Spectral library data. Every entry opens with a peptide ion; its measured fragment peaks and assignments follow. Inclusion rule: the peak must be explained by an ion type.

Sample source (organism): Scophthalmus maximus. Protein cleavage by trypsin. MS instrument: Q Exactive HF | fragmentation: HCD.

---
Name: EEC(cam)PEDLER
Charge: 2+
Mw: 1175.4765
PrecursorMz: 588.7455
mz: [133.043, 175.119, 227.103, 231.098, 241.084, 259.092, 304.161, 342.130, 370.681, 379.687, 387.131, 401.113, 417.245, 419.121, 450.698, 459.703, 532.272, 643.306, 661.314, 758.368, 901.375, 918.401]
RelativeIntensity: [53, 11, 3, 11, 11, 6, 3, 4, 3, 26, 1, 13, 9, 4, 6, 16, 13, 3, 11, 100, 2, 20]
ann: ["imm. C(cam)", "y1", "internal PE", "a2", "b2-H2O", "b2", "y2", "internal PED", "y6-H2O²⁺", "y6²⁺", "internal EC(cam)P", "b3-H2O", "y3", "b3", "y7-H2O²⁺", "y7²⁺", "y4", "y5-H2O", "y5", "y6", "y7-NH3", "y7"]
Assignment confidence: 99%

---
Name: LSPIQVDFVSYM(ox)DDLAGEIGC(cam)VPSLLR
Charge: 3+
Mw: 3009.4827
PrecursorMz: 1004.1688
mz: [120.081, 136.076, 175.119, 258.109, 280.166, 288.203, 339.203, 378.097, 383.267, 411.262, 438.272, 539.319, 541.160, 553.298, 585.372, 638.388, 684.441, 700.368, 753.417, 844.472, 900.486, 901.493, 999.560, 1014.578, 1086.585, 1143.620, 1200.642, 1271.680, 1626.740]
RelativeIntensity: [4, 5, 9, 5, 5, 5, 14, 6, 4, 5, 6, 8, 4, 8, 70, 18, 15, 4, 6, 22, 10, 100, 25, 35, 4, 8, 40, 19, 5]
ann: ["imm. F", "imm. Y", "y1", "internal AGE", "b3-H2O", "y2", "internal PIQ", "internal M(ox)DD", "a4", "b4", "internal PIQV", "b5", "internal YM(ox)DD", "internal PIQVD", "y5", "b6", "y6", "internal PIQVDF", "b7", "y7", "b8", "y8", "b9", "y9", "b10", "y10", "y11", "y12", "b14"]
Assignment confidence: 99%